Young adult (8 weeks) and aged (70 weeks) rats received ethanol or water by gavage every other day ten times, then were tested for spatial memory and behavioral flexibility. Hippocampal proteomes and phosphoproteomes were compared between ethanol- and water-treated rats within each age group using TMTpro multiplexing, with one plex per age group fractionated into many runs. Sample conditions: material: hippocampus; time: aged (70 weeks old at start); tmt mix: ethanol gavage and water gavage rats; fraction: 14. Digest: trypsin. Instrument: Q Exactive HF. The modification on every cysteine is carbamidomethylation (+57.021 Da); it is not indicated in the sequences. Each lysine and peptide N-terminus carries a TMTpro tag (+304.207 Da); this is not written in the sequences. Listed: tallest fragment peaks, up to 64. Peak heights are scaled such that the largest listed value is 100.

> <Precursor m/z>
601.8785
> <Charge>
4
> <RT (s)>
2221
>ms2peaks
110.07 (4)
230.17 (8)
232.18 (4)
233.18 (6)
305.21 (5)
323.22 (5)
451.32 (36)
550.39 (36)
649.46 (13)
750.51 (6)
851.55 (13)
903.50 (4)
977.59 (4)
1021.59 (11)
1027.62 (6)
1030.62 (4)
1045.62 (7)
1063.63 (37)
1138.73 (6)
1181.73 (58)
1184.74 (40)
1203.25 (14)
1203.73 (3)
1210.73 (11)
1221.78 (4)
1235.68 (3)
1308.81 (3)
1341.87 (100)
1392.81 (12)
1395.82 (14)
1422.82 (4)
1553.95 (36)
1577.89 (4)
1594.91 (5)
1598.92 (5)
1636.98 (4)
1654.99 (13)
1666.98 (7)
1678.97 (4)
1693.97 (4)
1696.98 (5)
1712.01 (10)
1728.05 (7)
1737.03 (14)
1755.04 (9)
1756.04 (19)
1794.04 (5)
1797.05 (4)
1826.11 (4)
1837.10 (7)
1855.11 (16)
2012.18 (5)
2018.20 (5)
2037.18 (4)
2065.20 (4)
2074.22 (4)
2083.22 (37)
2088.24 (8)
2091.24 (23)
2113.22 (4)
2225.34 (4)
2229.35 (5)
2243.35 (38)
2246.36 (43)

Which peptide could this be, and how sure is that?
KKGDPDTTVVK 99%

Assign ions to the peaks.
305.21 whole tag, 451.32 y1, 550.39 y2, 649.46 y3, 750.51 y4, 851.55 y5, 977.59 b10^2, 1045.62 y7-H2O, 1063.63 y7, 1235.68 y9, 1341.87 b4, 1553.95 b6, 1636.98 b7-H2O, 1654.99 b7, 1728.05 a8, 1756.04 b8, 1837.10 b9-H2O, 1855.11 b9

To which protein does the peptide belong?
DNA topoisomerase 2 (Top2b, A0A8I5Y7L4), residues 1249 to 1259.